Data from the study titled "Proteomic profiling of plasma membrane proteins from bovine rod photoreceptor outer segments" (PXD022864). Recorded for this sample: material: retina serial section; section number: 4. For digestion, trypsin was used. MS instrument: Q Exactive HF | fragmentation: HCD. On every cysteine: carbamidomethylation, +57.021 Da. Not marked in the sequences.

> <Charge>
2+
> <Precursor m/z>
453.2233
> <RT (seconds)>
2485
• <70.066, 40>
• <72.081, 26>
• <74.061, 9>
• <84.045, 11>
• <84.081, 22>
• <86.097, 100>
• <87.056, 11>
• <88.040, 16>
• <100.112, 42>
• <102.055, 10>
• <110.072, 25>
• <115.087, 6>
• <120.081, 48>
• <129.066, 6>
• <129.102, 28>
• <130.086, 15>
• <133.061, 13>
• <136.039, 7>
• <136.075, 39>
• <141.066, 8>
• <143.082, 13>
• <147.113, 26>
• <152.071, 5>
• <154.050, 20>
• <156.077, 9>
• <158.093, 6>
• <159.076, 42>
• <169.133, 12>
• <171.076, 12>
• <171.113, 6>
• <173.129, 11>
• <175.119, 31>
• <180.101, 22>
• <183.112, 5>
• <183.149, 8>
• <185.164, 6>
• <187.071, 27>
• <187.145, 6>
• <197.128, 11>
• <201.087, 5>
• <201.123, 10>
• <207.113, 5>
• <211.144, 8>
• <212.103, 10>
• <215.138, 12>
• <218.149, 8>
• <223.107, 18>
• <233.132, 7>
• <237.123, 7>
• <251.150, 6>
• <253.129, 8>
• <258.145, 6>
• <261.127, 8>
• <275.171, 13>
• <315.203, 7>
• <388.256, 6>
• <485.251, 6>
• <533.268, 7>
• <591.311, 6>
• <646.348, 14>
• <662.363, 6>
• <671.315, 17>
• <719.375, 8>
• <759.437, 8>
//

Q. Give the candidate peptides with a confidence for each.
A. DAAEMLGAK
Estimated confidence: 0.99

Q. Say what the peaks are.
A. 84.045 = imm(E-H2O), 84.081 = imm(K-NH3), 86.097 = imm(L/I), 88.040 = a1, 102.055 = imm(E), 129.102 = y1-H2O, 130.086 = y1-NH3, 147.113 = y1, 159.076 = a2, 187.071 = b2, 201.123 = y2-NH3, 218.149 = y2, 258.145 = y3-NH3, 275.171 = y3, 388.256 = y4, 719.375 = y7

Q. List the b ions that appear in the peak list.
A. b2.

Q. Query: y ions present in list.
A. y1, y2, y3, y4 and y7.